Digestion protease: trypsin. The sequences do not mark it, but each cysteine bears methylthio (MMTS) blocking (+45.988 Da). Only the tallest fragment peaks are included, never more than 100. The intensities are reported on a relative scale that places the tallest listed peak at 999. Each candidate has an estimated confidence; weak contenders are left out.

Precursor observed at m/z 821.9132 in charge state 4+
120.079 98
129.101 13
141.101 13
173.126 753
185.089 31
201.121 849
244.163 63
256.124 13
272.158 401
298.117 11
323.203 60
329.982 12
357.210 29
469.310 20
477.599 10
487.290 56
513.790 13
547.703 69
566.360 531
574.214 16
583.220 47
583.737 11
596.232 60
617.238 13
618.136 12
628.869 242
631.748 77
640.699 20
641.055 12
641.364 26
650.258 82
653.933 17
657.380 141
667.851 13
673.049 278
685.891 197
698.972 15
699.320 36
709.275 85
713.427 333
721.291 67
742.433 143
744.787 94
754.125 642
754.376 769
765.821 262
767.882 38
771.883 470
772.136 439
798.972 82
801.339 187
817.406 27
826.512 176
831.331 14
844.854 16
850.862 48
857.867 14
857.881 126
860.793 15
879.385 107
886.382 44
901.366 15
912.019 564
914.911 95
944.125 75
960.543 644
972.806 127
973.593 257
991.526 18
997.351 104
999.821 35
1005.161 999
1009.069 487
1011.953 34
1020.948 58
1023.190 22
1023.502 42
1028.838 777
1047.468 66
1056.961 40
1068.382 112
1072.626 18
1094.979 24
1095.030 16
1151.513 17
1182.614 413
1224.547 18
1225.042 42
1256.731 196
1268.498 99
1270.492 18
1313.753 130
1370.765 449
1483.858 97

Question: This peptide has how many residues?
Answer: 31 amino acid residues.

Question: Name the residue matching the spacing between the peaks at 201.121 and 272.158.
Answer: The gap comes to 71.037. The residue that fits is alanine (A), residue mass 71.037.

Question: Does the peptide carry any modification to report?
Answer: Modifications to report: none.

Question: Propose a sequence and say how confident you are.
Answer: TVAPSTCSKPTCPPPELLGGPSVFIFPPKPK - 99%

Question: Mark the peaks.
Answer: y28+++ at 1005.161, b2 at 201.121, y29+++ at 1028.838, y28++++ isotope at 754.376, a2 at 173.126, y18++ at 960.543, y28++++ at 754.125, y17++ at 912.019, y5 at 566.360, y19++ at 1009.069, y29++++ at 771.883, y13 at 1370.765, y29++++ isotope at 772.136, y22++ at 1182.614, b3 at 272.158, y6 at 713.427, y19+++ at 673.049, y8 at 973.593, y11++ at 628.869, y13++ at 685.891, y11 at 1256.731, y7 at 826.512, y14++ at 742.433, y12++ at 657.380, y12 at 1313.753, y27+++ at 972.806, b12 at 1268.498, immonium F at 120.079, y14 at 1483.858, int(PSTCSK) at 650.258, y15++ at 798.972, y2 at 244.163, int(PPK) at 323.203, y8++ at 487.290, int(PS) at 185.089, prec-H2O++++ at 817.406, y18+++ at 640.699, y4 at 469.310, y9 at 1072.626, b16++ at 844.854, int(APS) at 256.124, y1-H2O at 129.101